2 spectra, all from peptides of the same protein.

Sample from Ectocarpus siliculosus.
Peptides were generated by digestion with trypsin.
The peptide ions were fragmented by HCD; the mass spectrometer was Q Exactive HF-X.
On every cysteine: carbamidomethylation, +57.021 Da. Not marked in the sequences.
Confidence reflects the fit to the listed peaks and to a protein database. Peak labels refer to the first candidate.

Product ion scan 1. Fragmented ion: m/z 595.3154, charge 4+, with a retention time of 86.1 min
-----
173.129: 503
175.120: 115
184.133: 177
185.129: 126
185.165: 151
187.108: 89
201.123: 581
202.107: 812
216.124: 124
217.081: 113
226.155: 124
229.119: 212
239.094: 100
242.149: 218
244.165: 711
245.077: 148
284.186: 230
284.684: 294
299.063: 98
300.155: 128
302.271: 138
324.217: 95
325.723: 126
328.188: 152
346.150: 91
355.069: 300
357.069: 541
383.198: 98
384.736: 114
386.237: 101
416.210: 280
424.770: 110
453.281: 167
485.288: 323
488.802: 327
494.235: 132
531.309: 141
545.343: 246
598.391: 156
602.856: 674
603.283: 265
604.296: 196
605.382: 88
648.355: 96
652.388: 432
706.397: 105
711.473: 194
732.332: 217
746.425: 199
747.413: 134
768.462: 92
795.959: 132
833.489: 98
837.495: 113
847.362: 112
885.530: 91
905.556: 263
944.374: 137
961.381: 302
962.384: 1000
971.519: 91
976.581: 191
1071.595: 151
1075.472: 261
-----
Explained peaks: 244.165 (y2 +PK), 598.391 (y5 +LLQ), 711.473 (y6 +I), 424.770 (y7(2+) +H), 905.556 (y8 +G), 453.281 (y8(2+)), 488.802 (y9(2+) +A), 545.343 (y10(2+) +I), 602.856 (y11(2+) +D), 652.388 (y12(2+) +V), 732.332 (b6), 847.362 (b7 +N[+0.9840]), 962.384 (b8 +D), 1075.472 (b9 +L), 226.155 (y2-18), 944.374 (b8-18), 242.149 (internal IAG), 300.155 (internal DIA), 328.188 (internal DLV)
Peptide call: MRSLDEN[+0.9840]DLVDIAGHILLQPK - firm, 99%

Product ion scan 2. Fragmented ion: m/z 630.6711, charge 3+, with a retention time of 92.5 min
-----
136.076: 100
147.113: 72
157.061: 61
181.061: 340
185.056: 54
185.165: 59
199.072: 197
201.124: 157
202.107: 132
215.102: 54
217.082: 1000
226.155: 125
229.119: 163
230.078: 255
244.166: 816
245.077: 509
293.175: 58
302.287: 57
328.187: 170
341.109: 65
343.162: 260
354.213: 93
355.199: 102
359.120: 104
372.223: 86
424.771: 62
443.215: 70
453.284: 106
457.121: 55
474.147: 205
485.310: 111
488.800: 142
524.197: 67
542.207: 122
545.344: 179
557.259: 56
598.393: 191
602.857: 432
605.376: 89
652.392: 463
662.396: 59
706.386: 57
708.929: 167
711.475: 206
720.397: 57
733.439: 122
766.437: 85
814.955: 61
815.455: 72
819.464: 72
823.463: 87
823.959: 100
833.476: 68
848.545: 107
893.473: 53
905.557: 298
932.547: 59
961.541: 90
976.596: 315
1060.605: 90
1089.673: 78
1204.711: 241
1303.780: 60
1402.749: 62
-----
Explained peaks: 147.113 (y1 +K), 244.166 (y2 +P), 372.223 (y3 +Q), 485.310 (y4 +L), 598.393 (y5 +L), 711.475 (y6 +I), 848.545 (y7 +H), 424.771 (y7(2+)), 905.557 (y8 +G), 453.284 (y8(2+)), 976.596 (y9 +A), 488.800 (y9(2+)), 1089.673 (y10 +I), 545.344 (y10(2+)), 1204.711 (y11 +D), 602.857 (y11(2+)), 1303.780 (y12 +V), 652.392 (y12(2+)), 708.929 (y13(2+) +L), 766.437 (y14(2+) +D), 823.463 (y15(2+) +N), 245.077 (b2 +DE), 359.120 (b3 +N), 474.147 (b4 +D), 226.155 (y2-18), 354.213 (y3-18), 355.199 (y3-17), 814.955 (y15-17(2+)), 341.109 (b3-18), 457.121 (b4-17), 217.082 (a2), 201.124 (internal DL-28), 215.102 (internal VD), 229.119 (internal DL), 230.078 (internal ND), 328.187 (internal DLV), 343.162 (internal NDL), 443.215 (internal DLVD), 815.455 (y15-17(2+) 13C), 823.959 (y15(2+) 13C)
Peptide call: DENDLVDIAGHILLQPK - firm, 99%

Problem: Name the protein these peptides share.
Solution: Photosystem II extrinsic protein V (psbV, D1J771).

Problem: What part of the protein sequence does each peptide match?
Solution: MRSLDENDLVDIAGHILLQPK (128-148), DENDLVDIAGHILLQPK (132-148).

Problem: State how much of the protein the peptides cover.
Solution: Coverage = 21/161 residues = 13%.